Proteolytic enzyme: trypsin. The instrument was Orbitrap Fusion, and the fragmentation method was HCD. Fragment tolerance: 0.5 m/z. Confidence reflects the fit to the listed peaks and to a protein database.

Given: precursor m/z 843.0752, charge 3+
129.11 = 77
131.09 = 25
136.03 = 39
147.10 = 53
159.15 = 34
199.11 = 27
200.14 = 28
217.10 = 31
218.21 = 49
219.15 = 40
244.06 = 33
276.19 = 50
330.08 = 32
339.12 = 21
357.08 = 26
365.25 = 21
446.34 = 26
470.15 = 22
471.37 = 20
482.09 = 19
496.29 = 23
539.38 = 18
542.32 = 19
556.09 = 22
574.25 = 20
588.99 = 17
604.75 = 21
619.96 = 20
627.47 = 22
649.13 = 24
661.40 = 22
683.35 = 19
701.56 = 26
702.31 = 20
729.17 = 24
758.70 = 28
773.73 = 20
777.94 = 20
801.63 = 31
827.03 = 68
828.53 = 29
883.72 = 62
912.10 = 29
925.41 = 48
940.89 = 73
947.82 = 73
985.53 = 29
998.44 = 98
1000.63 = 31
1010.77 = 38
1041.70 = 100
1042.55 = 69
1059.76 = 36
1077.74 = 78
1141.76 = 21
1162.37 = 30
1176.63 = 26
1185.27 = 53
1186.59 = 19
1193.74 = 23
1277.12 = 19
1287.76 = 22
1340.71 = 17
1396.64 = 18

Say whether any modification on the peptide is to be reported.
Modifications to report: none.

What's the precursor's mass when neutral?
Multiplying (m/z − 1.00728) by 3 gives a neutral mass of 2526.204 Da.

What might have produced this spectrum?
ASSEASTQLSYASTGREFAAFFAK
Reliability: high

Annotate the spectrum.
129.11: y1-H2O, 131.09: a2, 136.03: immonium Y, 147.10: y1, 159.15: b2, 200.14: y2-H2O, 218.21: y2, 357.08: b4-H2O, 365.25: y3, 446.34: b5, 801.63: y7, 827.03: y15++, 883.72: y16++, 947.82: y17++, 998.44: y18++, 1041.70: y19++, 1141.76: y21++, 1185.27: y22++

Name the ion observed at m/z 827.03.
At m/z 827.03 the ion is y15++, which denotes the last 15 residues (SYASTGREFAAFFAK), charge 2+.

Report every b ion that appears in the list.
b2 and b5.

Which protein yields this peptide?
Exocyst complex component Sec8 (LOC779032, Q52KN6), residues 426 to 449; the same sequence is also encoded elsewhere (other genes: 1).